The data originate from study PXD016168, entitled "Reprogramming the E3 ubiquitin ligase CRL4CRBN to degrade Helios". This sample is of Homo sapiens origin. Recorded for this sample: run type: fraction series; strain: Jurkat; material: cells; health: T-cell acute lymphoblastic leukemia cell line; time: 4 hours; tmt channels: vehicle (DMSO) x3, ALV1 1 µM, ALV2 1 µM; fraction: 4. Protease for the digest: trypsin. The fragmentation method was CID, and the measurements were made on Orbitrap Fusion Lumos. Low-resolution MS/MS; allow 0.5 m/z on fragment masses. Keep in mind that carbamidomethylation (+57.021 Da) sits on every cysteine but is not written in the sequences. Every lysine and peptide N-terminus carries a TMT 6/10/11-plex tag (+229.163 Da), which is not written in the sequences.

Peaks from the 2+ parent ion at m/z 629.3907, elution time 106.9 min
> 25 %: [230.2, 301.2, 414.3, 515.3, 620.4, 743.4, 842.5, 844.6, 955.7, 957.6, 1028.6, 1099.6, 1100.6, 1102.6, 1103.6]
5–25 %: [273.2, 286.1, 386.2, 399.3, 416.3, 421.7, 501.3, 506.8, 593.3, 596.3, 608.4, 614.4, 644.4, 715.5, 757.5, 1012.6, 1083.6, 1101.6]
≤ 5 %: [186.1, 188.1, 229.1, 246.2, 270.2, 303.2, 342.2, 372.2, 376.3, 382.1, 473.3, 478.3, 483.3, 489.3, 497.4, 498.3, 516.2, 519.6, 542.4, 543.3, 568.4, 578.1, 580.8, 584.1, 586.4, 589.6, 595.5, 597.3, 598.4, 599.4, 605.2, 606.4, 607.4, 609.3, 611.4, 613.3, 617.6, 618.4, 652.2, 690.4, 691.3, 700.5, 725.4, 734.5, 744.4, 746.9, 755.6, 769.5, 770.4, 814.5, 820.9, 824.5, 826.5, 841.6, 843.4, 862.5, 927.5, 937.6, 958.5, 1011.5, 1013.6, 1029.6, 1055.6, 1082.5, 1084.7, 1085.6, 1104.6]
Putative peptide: AISIEVLGAR
Estimated confidence: near certain
PTMs: only the fixed ones
Chemical formula: C53[13C]4H101N14[15N]O16
Specificity: one end was not made by the enzyme
Peak identities:
| m/z | ion |
|---|---|
| 229.1 | y2-NH3 |
| 273.2 | a1 |
| 286.1 | y3-NH3 |
| 301.2 | b1 |
| 303.2 | y3 |
| 386.2 | a2 |
| 399.3 | y4-NH3 |
| 414.3 | b2 |
| 416.3 | y4 |
| 473.3 | a3 |
| 483.3 | b3-H2O |
| 498.3 | y5-NH3 |
| 501.3 | b3 |
| 515.3 | y5 |
| 516.2 | y5+i |
| 586.4 | a4 |
| 596.3 | b4-H2O |
| 597.3 | b4-H2O+i |
| 614.4 | b4 |
| 620.4 | precursor-H2O^2 |
| 644.4 | y6 |
| 715.5 | a5 |
| 743.4 | b5 |
| 744.4 | b5+i |
| 757.5 | y7 |
| 824.5 | b6-H2O |
| 826.5 | y8-H2O |
| 842.5 | b6 |
| 843.4 | b6+i |
| 844.6 | y8 |
| 955.7 | b7 |
| 957.6 | y9 |
| 958.5 | y9+i |
| 1012.6 | b8 |
| 1013.6 | b8+i |
| 1083.6 | b9 |
| 1084.7 | b9+i |